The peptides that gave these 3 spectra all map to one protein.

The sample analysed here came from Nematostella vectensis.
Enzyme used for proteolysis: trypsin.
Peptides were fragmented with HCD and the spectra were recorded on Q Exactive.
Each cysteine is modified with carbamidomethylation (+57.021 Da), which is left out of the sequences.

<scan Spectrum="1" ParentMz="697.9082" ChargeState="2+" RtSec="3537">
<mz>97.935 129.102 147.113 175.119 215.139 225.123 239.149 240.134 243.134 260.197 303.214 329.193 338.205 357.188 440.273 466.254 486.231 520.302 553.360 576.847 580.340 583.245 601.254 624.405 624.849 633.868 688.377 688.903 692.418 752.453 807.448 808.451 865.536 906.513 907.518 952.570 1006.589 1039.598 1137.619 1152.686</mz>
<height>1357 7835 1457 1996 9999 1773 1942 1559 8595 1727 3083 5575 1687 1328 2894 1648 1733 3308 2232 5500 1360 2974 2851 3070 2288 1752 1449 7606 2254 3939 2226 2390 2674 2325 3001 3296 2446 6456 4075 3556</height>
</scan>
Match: EILSSLQALHRK
Estimated confidence: very high
Other contenders: none
Ions assigned: 147.113 (y(1)) | 303.214 (y(2)) | 440.273 (y(3)) | 553.360 (y(4)) | 752.453 (y(6)) | 865.536 (y(7)) | 952.570 (y(8)) | 1039.598 (y(9)) | 520.302 (y(9)^2) | 1152.686 (y(10)) | 576.847 (y(10)^2) | 243.134 (b(2)) | 129.102 (y(1)-H2O) | 225.123 (b(2)-H2O) | 338.205 (b(3)-H2O) | 215.139 (a(2)) | 688.903 (parent-H2O^2)
Probable second peptide in the scan: KQMVVDILHPGR, 2+, precursor 696.89. Ions: 175.119 (y(1)) | 329.193 (y(3)) | 466.254 (y(4)) | 692.418 (y(6)) | 807.448 (y(7)) | 906.513 (y(8))

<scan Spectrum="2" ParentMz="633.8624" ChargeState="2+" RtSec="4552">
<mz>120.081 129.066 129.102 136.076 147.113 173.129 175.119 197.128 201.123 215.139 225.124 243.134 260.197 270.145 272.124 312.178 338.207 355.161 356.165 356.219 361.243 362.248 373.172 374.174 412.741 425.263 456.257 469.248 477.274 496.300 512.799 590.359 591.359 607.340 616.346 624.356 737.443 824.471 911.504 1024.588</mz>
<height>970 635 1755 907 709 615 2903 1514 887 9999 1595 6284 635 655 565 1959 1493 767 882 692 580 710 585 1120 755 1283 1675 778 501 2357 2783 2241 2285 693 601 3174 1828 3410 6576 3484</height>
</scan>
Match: EILSSLQALHR
Estimated confidence: very high
Other contenders: none
Ions assigned: 175.119 (y(1)) | 312.178 (y(2)) | 425.263 (y(3)) | 496.300 (y(4)) | 624.356 (y(5)) | 737.443 (y(6)) | 824.471 (y(7)) | 412.741 (y(7)^2) | 911.504 (y(8)) | 456.257 (y(8)^2) | 1024.588 (y(9)) | 512.799 (y(9)^2) | 243.134 (b(2)) | 356.219 (b(3)) | 225.124 (b(2)-H2O) | 338.207 (b(3)-H2O) | 215.139 (a(2)) | 173.129 (internal LS-CO) | 201.123 (internal LS)

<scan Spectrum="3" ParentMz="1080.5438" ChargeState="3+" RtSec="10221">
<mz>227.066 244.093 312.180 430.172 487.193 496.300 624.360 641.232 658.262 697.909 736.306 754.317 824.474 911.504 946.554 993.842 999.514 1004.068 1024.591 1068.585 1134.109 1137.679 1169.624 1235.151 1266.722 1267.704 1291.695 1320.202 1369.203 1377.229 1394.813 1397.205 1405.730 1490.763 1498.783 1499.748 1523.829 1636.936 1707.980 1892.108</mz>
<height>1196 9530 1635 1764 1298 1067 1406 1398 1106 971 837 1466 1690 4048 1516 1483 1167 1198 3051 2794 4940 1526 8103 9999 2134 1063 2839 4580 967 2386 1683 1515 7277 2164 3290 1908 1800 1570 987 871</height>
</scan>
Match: DQWGNGLMAMEDALALEKEILSSLQALHR
Estimated confidence: very high
Other contenders: none
Ions assigned: 312.180 (y(2)) | 496.300 (y(4)) | 624.360 (y(5)) | 824.474 (y(7)) | 911.504 (y(8)) | 1024.591 (y(9)) | 1137.679 (y(10)) | 1266.722 (y(11)) | 1394.813 (y(12)) | 697.909 (y(12)^2) | 1636.936 (y(14)) | 1707.980 (y(15)) | 1892.108 (y(17)) | 946.554 (y(17)^2) | 1004.068 (y(18)^2) | 1068.585 (y(19)^2) | 1134.109 (y(20)^2) | 1169.624 (y(21)^2) | 1235.151 (y(22)^2) | 1291.695 (y(23)^2) | 1320.202 (y(24)^2) | 1377.229 (y(25)^2) | 1405.730 (y(26)^2) | 1498.783 (y(27)^2) | 999.514 (y(27)^3) | 244.093 (b(2)) | 430.172 (b(3)) | 487.193 (b(4)) | 658.262 (b(6)) | 1397.205 (y(26)-NH3^2) | 227.066 (b(2)-NH3) | 641.232 (b(6)-NH3) | 754.317 (b(7)-NH3)

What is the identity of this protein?
Ferritin (NEMVEDRAFT_v1g123261, A7SM22).

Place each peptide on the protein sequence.
DQWGNGLMAMEDALALEKEILSSLQALHR (79-107), EILSSLQALHR (97-107), EILSSLQALHRK (97-108).

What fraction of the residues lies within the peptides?
Together they cover 30 out of 162 residues (19%).